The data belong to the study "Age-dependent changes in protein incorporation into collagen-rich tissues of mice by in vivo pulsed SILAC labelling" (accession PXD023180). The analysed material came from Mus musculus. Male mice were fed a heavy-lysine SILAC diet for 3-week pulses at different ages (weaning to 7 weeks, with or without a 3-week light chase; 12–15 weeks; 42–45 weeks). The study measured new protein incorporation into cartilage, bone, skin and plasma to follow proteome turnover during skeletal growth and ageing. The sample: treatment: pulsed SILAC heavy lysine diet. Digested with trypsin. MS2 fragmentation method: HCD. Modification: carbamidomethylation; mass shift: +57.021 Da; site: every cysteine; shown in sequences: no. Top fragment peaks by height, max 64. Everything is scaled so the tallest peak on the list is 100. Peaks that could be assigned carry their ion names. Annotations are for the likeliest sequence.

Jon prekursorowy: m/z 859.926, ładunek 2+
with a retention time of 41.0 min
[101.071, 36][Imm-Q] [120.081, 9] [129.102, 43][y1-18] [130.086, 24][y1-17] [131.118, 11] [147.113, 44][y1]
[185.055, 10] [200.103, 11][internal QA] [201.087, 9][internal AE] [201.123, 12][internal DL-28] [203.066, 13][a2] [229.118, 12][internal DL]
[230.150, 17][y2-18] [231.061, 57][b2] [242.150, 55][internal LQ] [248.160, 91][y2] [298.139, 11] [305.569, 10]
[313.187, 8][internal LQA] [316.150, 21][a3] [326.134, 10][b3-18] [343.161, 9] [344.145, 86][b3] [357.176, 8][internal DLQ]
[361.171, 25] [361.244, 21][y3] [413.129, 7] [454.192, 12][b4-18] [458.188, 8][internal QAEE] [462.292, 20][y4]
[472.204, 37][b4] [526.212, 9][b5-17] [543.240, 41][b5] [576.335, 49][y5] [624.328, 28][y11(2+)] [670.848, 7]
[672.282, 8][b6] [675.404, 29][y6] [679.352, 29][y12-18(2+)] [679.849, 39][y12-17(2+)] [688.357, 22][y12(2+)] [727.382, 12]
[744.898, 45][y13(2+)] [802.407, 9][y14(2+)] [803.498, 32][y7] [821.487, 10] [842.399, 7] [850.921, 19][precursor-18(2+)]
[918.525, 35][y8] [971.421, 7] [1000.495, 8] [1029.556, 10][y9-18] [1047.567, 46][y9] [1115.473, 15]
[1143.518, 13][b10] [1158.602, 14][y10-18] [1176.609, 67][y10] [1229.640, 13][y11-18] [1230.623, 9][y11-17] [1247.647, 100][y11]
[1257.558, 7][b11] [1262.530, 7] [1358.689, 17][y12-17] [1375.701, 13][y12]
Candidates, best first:
1. DDLQAEEDKVNTLTK, almost certain
Explained intensity: 89%
Cleavages seen: 14 of 14
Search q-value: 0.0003
Specificity: one end was not made by the enzyme
Order taken from the database: none